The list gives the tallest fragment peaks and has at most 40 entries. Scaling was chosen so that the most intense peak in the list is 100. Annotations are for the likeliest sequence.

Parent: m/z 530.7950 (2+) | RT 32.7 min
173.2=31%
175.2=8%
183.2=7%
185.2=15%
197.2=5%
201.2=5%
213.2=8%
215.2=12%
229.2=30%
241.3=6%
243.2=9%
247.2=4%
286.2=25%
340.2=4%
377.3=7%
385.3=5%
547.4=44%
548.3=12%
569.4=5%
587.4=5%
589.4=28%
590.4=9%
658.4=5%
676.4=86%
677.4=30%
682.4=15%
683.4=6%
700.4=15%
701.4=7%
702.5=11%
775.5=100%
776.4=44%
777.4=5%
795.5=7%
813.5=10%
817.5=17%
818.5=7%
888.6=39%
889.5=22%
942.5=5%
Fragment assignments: 173.2: b2+ | 175.2: y1+ | 286.2: b3+ | 377.3: y3+ | 385.3: b4+ | 547.4: y5+ | 548.3: y5+ isotope | 658.4: y6-H2O+ | 676.4: y6+ | 677.4: y6+ isotope | 775.5: y7+ | 776.4: y7+ isotope | 888.6: y8+ | 889.5: y8+ isotope | 942.5: y9-NH3+
ID: TAIVEGLAMR
P(correct): 0.99
Other contenders: none
Monoisotopic mass: 1059.5747 Da
Error: +0.7 ppm
Intensity explained: 65%
Cleavages seen: 6 of 9
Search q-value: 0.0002
Measured neutral mass: 1059.575 Da
Order not shown by the fragments: T1-A2, G6-L7, A8-M9

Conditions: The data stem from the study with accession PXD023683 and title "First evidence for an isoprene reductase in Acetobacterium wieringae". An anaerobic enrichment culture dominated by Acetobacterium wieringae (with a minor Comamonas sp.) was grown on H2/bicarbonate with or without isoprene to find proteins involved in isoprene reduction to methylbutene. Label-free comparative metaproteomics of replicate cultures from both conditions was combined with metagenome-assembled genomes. The sample: organism: enrichment culture (Acetobacterium wieringae and Comamonas sp.); material: cells; medium: H2/bicarbonate minimal medium; treatment: isoprene; time: 10 days. Digest: trypsin. Fragmentation was carried out by HCD, with Orbitrap Fusion Lumos as the instrument. Fragments were measured at unit resolution, so match them within 0.5 m/z.